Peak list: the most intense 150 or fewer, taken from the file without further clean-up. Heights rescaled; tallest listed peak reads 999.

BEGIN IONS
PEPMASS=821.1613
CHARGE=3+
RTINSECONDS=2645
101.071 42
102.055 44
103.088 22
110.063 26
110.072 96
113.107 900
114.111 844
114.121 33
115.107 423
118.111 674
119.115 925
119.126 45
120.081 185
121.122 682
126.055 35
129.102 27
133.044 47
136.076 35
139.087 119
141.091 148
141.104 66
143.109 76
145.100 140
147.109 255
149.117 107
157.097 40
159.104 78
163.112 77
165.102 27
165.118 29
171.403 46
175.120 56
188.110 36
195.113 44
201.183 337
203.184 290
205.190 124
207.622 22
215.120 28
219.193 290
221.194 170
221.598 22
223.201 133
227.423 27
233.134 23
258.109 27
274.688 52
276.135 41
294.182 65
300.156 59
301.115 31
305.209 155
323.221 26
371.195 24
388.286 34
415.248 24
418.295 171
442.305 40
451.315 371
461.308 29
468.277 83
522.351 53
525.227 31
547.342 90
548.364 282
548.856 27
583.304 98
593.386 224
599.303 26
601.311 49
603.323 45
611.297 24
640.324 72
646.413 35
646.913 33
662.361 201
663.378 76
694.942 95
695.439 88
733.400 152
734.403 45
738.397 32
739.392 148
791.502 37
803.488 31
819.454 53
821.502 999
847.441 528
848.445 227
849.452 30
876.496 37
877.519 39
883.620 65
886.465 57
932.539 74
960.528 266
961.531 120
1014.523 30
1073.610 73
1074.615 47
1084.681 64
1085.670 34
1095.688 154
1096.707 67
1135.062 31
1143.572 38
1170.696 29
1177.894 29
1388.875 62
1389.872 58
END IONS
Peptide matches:
#1 [iTRAQ8plex]-IEDANLIPPVPDK[iTRAQ8plex]K[iTRAQ8plex], probability 50%
#2 [iTRAQ8plex]-LEDANLIPPVPDK[iTRAQ8plex]K[iTRAQ8plex], probability 50%
These differ only by I and L, which have the same mass.
Ions assigned (best match):
102.055	immonium E
113.107	reporter ion
114.111	reporter ion
114.121	reporter ion
115.107	reporter ion
118.111	reporter ion
119.115	reporter ion
121.122	reporter ion
294.182	internal PPV
301.115	internal DAN
305.209	cleaved tag
418.295	b1+
442.305	y2++
451.315	y1+
547.342	b2+
646.413	y6++
646.913	y6++ 13C
662.361	b3+
694.942	y7++
695.439	y7++ 13C
733.400	b4+
734.403	b4+ 13C
847.441	b5+
848.445	b5+ 13C
849.452	b5+ 13C2
883.620	y2+
960.528	b6+
961.531	b6+ 13C
1073.610	b7+
1074.615	b7+ 13C
1095.688	y4+
1388.875	y7+
1389.872	y7+ 13C

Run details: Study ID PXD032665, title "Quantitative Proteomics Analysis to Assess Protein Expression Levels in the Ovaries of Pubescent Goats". Organism of origin: Capra hircus. Sample conditions: strain: Anhui white goat; material: ovary; itraq mix: prepubertal and pubertal ovaries. The digesting enzyme was trypsin. Data were collected on Q Exactive HF.